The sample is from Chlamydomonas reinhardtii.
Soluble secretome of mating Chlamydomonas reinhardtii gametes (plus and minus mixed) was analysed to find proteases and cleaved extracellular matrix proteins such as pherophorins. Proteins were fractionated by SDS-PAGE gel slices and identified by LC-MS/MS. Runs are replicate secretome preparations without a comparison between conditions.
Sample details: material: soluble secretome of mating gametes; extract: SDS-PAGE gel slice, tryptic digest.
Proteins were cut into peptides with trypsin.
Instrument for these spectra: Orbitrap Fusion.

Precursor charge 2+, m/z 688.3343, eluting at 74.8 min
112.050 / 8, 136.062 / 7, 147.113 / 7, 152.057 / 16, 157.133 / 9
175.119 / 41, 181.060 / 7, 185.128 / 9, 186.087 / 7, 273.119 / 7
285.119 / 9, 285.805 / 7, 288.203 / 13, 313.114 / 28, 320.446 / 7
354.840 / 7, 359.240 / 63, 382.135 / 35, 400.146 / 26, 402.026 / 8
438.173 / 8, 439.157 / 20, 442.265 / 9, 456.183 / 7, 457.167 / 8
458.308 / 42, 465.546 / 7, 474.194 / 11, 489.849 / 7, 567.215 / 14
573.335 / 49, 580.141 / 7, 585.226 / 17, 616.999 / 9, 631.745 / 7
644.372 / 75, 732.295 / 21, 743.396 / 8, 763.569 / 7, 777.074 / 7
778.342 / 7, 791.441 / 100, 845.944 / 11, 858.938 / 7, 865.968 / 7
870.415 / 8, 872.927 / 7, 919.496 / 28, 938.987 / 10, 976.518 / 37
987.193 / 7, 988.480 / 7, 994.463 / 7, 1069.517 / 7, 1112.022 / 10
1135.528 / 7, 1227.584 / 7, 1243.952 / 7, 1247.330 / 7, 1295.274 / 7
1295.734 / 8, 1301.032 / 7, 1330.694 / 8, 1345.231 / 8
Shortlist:
- (-17.03)-QSGGSGQFADVAIR - 0.99
Chemical formula: C58H90N18O21
Precursor error: +0.9 ppm
Matched intensity: 67%
Bond coverage: 10 of 13
Organism: Chlamydomonas reinhardtii
Measured neutral mass: 1374.654 Da
Order not shown by the fragments: Q1-G4
Peak labels:
157.133,internal AI-CO
175.119,y1
181.060,b2-H2O
185.128,internal AI
186.087,internal GQ
273.119,internal SGQ
285.119,a4
288.203,y2
313.114,b4
359.240,y3
382.135,b5-H2O
400.146,b5
439.157,b6-H2O
457.167,b6
458.308,y4
567.215,b7-H2O
573.335,y5
585.226,b7
644.372,y6
732.295,b8
791.441,y7
919.496,y8
976.518,y9